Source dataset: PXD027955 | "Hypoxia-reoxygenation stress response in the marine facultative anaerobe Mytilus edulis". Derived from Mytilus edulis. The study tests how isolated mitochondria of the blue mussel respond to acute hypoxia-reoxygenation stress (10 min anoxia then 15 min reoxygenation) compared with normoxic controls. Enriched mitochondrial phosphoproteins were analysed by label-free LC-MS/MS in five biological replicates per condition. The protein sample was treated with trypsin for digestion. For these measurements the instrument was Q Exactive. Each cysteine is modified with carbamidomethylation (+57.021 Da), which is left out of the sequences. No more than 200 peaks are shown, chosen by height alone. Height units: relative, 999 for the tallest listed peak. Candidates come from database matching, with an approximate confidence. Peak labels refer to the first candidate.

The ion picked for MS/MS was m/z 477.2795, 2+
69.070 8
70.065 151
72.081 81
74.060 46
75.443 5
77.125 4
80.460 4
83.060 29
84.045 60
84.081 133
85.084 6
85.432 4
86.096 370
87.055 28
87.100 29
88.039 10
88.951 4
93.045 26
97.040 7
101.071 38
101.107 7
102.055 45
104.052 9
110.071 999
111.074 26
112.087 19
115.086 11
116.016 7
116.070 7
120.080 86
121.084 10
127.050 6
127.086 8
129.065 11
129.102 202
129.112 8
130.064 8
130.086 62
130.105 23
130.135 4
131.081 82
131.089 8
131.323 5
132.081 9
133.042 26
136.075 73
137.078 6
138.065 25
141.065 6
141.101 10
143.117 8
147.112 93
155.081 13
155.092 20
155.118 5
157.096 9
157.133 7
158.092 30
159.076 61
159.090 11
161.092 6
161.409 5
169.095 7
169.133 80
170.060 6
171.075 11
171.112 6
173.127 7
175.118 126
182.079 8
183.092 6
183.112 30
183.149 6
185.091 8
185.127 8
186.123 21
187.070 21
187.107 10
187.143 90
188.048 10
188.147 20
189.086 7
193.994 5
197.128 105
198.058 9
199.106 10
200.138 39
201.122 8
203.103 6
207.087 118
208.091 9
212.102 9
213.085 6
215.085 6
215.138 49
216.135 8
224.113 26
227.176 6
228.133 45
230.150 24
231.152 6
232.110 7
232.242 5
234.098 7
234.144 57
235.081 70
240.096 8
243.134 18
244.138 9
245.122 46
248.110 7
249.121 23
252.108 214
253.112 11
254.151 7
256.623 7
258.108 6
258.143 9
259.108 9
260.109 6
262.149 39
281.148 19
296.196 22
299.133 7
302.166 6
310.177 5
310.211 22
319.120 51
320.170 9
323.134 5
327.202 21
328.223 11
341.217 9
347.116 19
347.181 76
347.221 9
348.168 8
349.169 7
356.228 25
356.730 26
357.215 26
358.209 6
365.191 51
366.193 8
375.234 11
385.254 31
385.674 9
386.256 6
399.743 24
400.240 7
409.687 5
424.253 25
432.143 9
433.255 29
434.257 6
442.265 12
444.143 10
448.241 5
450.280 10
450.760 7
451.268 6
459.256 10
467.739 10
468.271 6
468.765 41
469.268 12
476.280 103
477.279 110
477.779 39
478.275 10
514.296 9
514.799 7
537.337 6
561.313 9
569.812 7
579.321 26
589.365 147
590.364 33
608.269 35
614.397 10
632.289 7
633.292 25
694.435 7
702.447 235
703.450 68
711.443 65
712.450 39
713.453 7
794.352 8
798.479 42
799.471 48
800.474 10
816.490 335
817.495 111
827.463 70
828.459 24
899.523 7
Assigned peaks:
175.118: y1 +R
262.149: y2 +S
375.234: y3 +I
589.365: y5 +IT
702.447: y6 +L
816.490: y7 +N
252.108: b2 +HN
365.191: b3 +L
579.321: b5 +IT
158.092: y1-NH3
244.138: y2-H2O
245.122: y2-NH3
358.209: y3-NH3
459.256: y4-NH3
798.479: y7-H2O
799.471: y7-NH3
399.743: y7-H2O²⁺
234.098: b2-H2O
235.081: b2-NH3
347.181: b3-H2O
348.168: b3-NH3
561.313: b5-H2O
224.113: a2
468.271: precursor-H2O²⁺
468.765: precursor-NH3²⁺
477.279: precursor²⁺
173.127: int. IS-CO
183.112: int. IS-H2O
187.143: int. IT-CO
197.128: int. IT-H2O
200.138: int. NL-CO
201.122: int. IS
215.138: int. IT
227.176: int. LI
228.133: int. NL
310.211: int. LIT-H2O
328.223: int. LIT
341.217: int. NLI
442.265: int. NLIT
74.060: imm(T)
86.096: imm(L/I)
87.055: imm(N)
110.071: imm(H)
112.087: imm(R-NH3)
129.112: imm(R)
87.100: imm(L/I) isotope
111.074: imm(H) isotope
188.147: int. IT-CO isotope
253.112: b2 isotope
366.193: b3 isotope
469.268: precursor-NH3²⁺ isotope
477.779: precursor²⁺ isotope
590.364: y5 isotope
703.450: y6 isotope
800.474: y7-NH3 isotope
817.495: y7 isotope
Best hit: HNLITISR
Reliability: 0.99
Molecular formula: C41H72N14O12
Error: -1.0 ppm
Bond coverage: 6 of 7
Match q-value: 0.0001
Source protein: TLN (MEDL_3170, A0A8S3PY79)
Protein positions: 667-674
Species: Mytilus edulis
Observed mass: 952.544 Da